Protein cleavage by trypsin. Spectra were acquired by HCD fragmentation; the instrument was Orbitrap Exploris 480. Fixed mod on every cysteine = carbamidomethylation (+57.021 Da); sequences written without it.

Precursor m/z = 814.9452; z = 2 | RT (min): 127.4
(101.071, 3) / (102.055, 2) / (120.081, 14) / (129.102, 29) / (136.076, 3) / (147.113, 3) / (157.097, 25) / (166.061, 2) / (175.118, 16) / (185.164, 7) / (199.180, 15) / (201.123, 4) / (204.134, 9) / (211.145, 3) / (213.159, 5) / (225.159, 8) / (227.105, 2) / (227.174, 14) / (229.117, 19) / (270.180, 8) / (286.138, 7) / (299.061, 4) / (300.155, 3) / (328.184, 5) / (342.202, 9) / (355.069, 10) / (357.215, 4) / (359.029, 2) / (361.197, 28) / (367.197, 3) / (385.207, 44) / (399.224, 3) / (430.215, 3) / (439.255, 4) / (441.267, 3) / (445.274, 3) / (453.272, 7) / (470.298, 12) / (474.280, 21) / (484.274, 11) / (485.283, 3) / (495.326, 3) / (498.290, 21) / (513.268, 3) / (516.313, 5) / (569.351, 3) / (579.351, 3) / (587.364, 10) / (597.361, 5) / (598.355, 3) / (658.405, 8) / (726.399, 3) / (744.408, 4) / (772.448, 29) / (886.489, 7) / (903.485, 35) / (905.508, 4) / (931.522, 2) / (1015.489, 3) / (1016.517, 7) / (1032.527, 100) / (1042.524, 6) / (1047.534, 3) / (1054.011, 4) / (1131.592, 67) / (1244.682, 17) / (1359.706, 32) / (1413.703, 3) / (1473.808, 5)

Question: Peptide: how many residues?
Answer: 14 residues.

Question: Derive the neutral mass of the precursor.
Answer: Using (m/z − 1.00728) × 2, the mass is 1627.876 Da.

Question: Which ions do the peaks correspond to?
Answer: y1 +R (175.118), y2 +W (361.197), y3 +I (474.280), y4 +L (587.364), y5 +A (658.405), y6 +N (772.448), y7 +M (903.485), y8 +E (1032.527), y9 +V (1131.592), y10 +L (1244.682), y11 +D (1359.706), b2 +GV (157.097), b3 +I (270.180), b4 +D (385.207), b5 +L (498.290), b6 +V (597.361), b7 +E (726.399), b10 +MNA (1042.524), y4-H2O (569.351), y8-NH3 (1015.489), b4-H2O (367.197), b6-H2O (579.351), a2 (129.102), a4 (357.215), a5 (470.298), int. VI-CO (185.164), int. LI-CO (199.180), int. ID-CO (201.123), int. VI (213.159), int. LI (227.174), int. ID (229.117), int. VID (328.184), int. IDL (342.202), int. VIDL (441.267), Imm-E (102.055)

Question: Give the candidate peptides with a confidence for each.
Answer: GVIDLVEMNALIWR (confident)

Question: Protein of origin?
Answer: Elongation factor G (fusA, Q1MIE4, Rhizobium johnstonii), residues 179 to 192; the same sequence is also encoded elsewhere (other genes: 1).